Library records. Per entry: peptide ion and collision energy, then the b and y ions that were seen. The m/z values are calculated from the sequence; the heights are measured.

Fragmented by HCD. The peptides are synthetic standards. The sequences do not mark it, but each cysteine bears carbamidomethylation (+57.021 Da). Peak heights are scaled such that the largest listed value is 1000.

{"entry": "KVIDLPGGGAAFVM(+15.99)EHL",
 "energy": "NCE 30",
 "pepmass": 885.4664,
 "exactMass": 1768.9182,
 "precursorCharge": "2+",
 "peak_list": {"228.171": [80, "b2"], "269.161": [240, "y2"], "341.255": [240, "b3"], "398.203": [50, "y3"], "456.282": [430, "b4"], "545.239": [150, "y4"], "563.816": [10, "b12++"], "569.366": [840, "b5"], "601.287": [210, "y12++"], "644.307": [120, "y5"], "657.829": [70, "y13++"], "666.419": [20, "b6"], "723.440": [30, "b7"], "791.376": [80, "y6"], "819.919": [100, "b16++"], "862.413": [90, "y7"], "908.520": [40, "b10"], "979.557": [50, "b11"], "990.471": [40, "y9"], "1047.493": [80, "y10"], "1104.514": [130, "y11"], "1126.625": [40, "b12"], "1201.567": [1000, "y12"], "1225.694": [60, "b13"], "1314.651": [70, "y13"], "1372.729": [20, "b14"], "1429.678": [70, "y14"], "1501.772": [30, "b15"], "1542.762": [20, "y15"]}}

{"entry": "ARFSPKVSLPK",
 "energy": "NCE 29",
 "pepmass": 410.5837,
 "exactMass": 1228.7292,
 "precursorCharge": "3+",
 "peak_list": {"147.113": [190, "y1"], "228.146": [60, "b2"], "231.627": [40, "b4++"], "244.166": [930, "y2"], "272.179": [40, "y5++"], "280.153": [40, "b5++"], "344.200": [130, "b6++"], "357.250": [80, "y3"], "375.214": [50, "b3"], "393.735": [270, "b7++"], "437.251": [200, "b8++"], "444.282": [390, "y4"], "462.246": [1000, "b4"], "493.793": [360, "b9++"], "501.803": [20, "y9++"], "542.319": [60, "b10++"], "543.350": [440, "y5"], "559.299": [40, "b5"], "671.445": [80, "y6"], "687.394": [400, "b6"], "768.498": [20, "y7"], "786.462": [50, "b7"], "873.494": [30, "b8"], "986.578": [40, "b9"]}}

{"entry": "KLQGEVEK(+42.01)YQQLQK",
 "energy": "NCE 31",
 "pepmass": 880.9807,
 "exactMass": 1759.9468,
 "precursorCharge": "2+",
 "peak_list": {"147.113": [314, "y1"], "242.186": [221, "b2"], "275.171": [535, "y2"], "370.245": [349, "b3"], "388.255": [628, "y3"], "477.766": [186, "b8++"], "516.314": [477, "y4"], "556.309": [326, "b5"], "559.298": [151, "b9++"], "623.327": [186, "b10++"], "644.373": [500, "y5"], "655.377": [396, "b6"], "687.357": [337, "b11++"], "743.899": [58, "b12++"], "760.391": [93, "y12++"], "784.420": [314, "b7"], "807.436": [791, "y6"], "816.933": [70, "y13++"], "954.525": [838, "b8"], "977.541": [570, "y7"], "1106.584": [838, "y8"], "1117.589": [768, "b9"], "1205.652": [651, "y9"], "1245.647": [593, "b10"], "1334.695": [163, "y10"], "1373.706": [407, "b11"], "1391.717": [1000, "y11"], "1486.790": [326, "b12"], "1519.775": [93, "y12"], "1632.859": [244, "y13"]}}

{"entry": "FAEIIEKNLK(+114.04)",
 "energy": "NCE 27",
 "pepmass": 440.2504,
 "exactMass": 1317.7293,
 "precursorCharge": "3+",
 "peak_list": {"219.113": [1000, "b2"], "261.156": [620, "y1"], "348.155": [590, "b3"], "374.240": [200, "y2"], "429.756": [260, "y6++"], "461.239": [260, "b4"], "473.256": [50, "b8++"], "486.298": [160, "y7++"], "488.283": [70, "y3"], "550.819": [40, "y8++"], "574.324": [40, "b5"], "586.338": [110, "y9++"], "616.378": [320, "y4"], "745.420": [690, "y5"], "858.504": [600, "y6"], "945.504": [120, "b8"], "971.588": [100, "y7"]}}

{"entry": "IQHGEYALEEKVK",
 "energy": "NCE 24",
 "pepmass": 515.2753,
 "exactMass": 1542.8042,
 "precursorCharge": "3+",
 "peak_list": {"147.113": [60, "y1"], "242.150": [180, "b2"], "246.181": [20, "y2"], "316.684": [40, "y5++"], "364.672": [30, "b6++"], "373.226": [150, "y6++"], "374.276": [30, "y3"], "379.209": [60, "b3"], "400.190": [80, "b7++"], "408.745": [50, "y7++"], "456.732": [50, "b8++"], "490.277": [50, "y8++"], "503.319": [130, "y4"], "521.254": [30, "b9++"], "565.273": [50, "b5"], "583.309": [120, "y10++"], "632.361": [360, "y5"], "649.822": [20, "b11++"], "651.838": [1000, "y11++"], "699.357": [60, "b12++"], "715.867": [100, "y12++"], "728.336": [90, "b6"], "745.445": [190, "y6"], "799.373": [300, "b7"], "816.483": [50, "y7"], "912.457": [40, "b8"], "1041.500": [10, "b9"], "1170.543": [10, "b10"]}}

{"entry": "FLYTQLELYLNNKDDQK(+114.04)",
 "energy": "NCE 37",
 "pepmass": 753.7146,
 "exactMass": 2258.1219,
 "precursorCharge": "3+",
 "peak_list": {"261.160": [1000, "b2"], "389.214": [110, "y2"], "424.223": [50, "b3"], "431.207": [10, "y6++"], "504.241": [60, "y3"], "525.271": [50, "b4"], "619.268": [100, "y4"], "626.302": [20, "y9++"], "653.329": [20, "b5"], "747.363": [240, "y5"], "766.413": [20, "b6"], "861.406": [220, "y6"], "895.456": [30, "b7"], "975.449": [250, "y7"], "1088.533": [190, "y8"], "1251.596": [140, "y9"], "1364.680": [60, "y10"], "1493.723": [30, "y11"]}}

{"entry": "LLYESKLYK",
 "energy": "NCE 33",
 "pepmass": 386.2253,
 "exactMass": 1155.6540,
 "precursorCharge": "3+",
 "peak_list": {"147.113": [710, "y1"], "227.175": [230, "b2"], "276.181": [10, "y4++"], "310.176": [1000, "y2"], "319.697": [100, "y5++"], "384.219": [20, "y6++"], "390.239": [20, "b3"], "423.260": [700, "y3"], "465.750": [300, "y7++"], "522.292": [30, "y8++"], "551.355": [170, "y4"], "638.387": [870, "y5"], "734.408": [30, "b6"], "767.430": [880, "y6"], "930.493": [340, "y7"]}}

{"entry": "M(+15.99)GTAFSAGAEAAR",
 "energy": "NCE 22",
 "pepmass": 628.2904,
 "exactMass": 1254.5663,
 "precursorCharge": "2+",
 "peak_list": {"175.119": [60, "y1"], "205.064": [520, "b2"], "246.156": [70, "y2"], "306.112": [330, "b3"], "317.193": [90, "y3"], "377.149": [250, "b4"], "440.220": [40, "y9++"], "446.236": [100, "y4"], "524.217": [320, "b5"], "526.262": [40, "y11++"], "574.294": [500, "y6"], "611.249": [100, "b6"], "645.331": [390, "y7"], "682.286": [90, "b7"], "732.363": [1000, "y8"], "739.308": [20, "b8"], "810.345": [30, "b9"], "879.432": [760, "y9"], "939.388": [30, "b10"], "950.469": [680, "y10"], "1010.425": [30, "b11"], "1051.517": [110, "y11"], "1081.462": [30, "b12"], "1108.538": [50, "y12"]}}